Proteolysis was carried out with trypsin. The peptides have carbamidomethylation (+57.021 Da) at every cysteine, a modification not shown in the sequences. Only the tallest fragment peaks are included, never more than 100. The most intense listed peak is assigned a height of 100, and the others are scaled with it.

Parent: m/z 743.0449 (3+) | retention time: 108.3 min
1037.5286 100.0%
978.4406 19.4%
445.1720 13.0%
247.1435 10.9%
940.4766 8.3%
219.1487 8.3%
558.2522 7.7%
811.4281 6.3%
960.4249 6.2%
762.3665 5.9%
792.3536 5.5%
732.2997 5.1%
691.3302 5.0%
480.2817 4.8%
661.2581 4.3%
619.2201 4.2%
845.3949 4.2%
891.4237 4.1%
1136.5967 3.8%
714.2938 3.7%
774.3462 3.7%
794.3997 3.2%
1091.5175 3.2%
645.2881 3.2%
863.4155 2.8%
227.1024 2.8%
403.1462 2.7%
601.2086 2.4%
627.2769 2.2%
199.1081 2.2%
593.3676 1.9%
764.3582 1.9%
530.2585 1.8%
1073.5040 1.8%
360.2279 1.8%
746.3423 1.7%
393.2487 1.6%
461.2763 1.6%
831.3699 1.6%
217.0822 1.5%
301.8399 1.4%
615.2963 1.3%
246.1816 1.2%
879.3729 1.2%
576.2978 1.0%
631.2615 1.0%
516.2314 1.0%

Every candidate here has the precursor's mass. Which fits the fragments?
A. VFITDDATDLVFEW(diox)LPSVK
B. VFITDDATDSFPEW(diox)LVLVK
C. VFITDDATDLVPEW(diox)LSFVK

The answer is C, VFITDDATDLVPEW(diox)LSFVK. b and y ions with a match: 12 for A, 9 for B and 17 for C.

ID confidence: 90%
Matched peaks:
ion	m/z
internal PE-CO	199.1081
internal TD	217.0822
a_2	219.1487
internal PE	227.1024
y_2	246.1816
b_2	247.1435
b_3	360.2279
y_3	393.2487
internal TDDA	403.1462
internal PEW(diox)	445.1720
b_4	461.2763
y_4	480.2817
internal PEW(diox)L	558.2522
b_5	576.2978
y_5	593.3676
internal PEW(diox)LS	645.2881
b_6	691.3302
b_7	762.3665
internal PEW(diox)LSF	792.3536
y_6-NH3	794.3997
y_6	811.4281
b_8-H2O	845.3949
b_8	863.4155
y_7	940.4766
b_9-H2O	960.4249
b_9	978.4406
y_8	1037.5286
b_10-H2O	1073.5040
b_10	1091.5175
y_9	1136.5967